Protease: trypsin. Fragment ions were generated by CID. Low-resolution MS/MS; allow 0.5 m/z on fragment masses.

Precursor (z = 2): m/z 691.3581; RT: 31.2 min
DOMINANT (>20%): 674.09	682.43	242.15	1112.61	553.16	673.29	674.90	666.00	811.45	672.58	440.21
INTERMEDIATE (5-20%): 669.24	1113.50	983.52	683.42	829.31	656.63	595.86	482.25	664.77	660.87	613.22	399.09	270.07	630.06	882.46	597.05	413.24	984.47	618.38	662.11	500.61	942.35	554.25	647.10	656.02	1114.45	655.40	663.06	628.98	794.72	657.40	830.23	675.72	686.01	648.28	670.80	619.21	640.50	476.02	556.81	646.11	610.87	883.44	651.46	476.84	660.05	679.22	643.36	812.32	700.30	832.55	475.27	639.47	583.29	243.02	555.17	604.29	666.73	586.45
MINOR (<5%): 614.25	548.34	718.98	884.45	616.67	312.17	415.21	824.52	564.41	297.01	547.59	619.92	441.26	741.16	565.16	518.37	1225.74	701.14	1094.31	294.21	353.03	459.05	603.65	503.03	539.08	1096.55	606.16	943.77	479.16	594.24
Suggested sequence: [Carbamidomethyl]-VLETAEEIQHR, probability 85%; or something else, probability 15%
Modified residues: carbamidomethylation on the N-terminus | Formula: C58H96N18O21 | Precursor mass error: +1.4 ppm | Share of listed intensity explained: 31% | Bonds covered: 9 of 10 | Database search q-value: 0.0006 | Precursor neutral mass: 1380.702 Da
Assigned peaks: 242.15 a2; 270.07 b2; 294.21 y2-H2O; 312.17 y2; 399.09 b3; 440.21 y3; 441.26 y3 13C; 482.25 b4-H2O; 553.16 y4; 554.25 y4 13C; 613.22 y10++; 700.30 b6; 811.45 y6; 812.32 y6 13C; 829.31 b7; 830.23 b7 13C; 882.46 y7; 883.44 y7 13C; 942.35 b8; 983.52 y8; 984.47 y8 13C; 1112.61 y9; 1113.50 y9 13C; 1225.74 y10